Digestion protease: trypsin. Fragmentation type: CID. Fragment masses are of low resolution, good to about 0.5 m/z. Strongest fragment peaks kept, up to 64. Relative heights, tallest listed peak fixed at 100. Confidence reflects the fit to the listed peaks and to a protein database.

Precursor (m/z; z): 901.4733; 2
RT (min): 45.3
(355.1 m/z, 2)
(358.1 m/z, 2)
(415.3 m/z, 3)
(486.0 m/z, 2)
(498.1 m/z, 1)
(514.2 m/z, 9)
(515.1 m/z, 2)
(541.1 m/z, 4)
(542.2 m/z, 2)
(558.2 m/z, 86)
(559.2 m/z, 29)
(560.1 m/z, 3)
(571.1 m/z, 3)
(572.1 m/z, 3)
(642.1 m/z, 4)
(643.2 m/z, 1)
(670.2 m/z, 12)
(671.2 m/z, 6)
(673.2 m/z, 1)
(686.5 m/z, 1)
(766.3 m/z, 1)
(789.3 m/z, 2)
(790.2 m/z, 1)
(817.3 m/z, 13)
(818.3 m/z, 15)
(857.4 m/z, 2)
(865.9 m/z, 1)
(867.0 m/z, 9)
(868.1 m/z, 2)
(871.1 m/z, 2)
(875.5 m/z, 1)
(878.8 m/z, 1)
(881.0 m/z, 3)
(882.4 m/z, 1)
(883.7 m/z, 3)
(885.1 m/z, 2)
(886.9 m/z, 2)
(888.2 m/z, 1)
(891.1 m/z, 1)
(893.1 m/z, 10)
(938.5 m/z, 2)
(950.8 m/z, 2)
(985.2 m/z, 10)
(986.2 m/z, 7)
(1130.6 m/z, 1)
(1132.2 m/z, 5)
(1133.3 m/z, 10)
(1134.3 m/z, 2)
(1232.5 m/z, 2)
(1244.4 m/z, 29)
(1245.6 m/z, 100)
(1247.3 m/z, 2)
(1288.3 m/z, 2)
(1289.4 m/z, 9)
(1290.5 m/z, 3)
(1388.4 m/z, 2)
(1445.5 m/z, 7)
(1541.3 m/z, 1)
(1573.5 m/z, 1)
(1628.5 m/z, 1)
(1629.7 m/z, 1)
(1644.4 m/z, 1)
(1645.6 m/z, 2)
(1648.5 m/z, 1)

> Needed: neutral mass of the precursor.
By the relation M = (m/z − 1.00728) × 2, M is 1800.932 Da.

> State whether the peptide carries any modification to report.
Yes, a TMT 6/10/11-plex tag on the N-terminus.

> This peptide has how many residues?
15 residues in total.

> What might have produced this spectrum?
[+229.1629]-QGVGVFPSQDPAQSR (very high, 99%)

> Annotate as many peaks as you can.
y5	558.2
y9	985.2
y10	1132.2
y12	1288.3
b1	358.1
b3	514.2
b4	571.1
b5	670.2
b6	817.3
b10	1244.4
y5-17	541.1
a5	642.1
precursor-17(2+)	893.1
b3 M+1	515.1
y5 M+1	559.2
b5 M+1	671.2
y9 M+1	986.2

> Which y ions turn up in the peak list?
y5, y9, y10 and y12.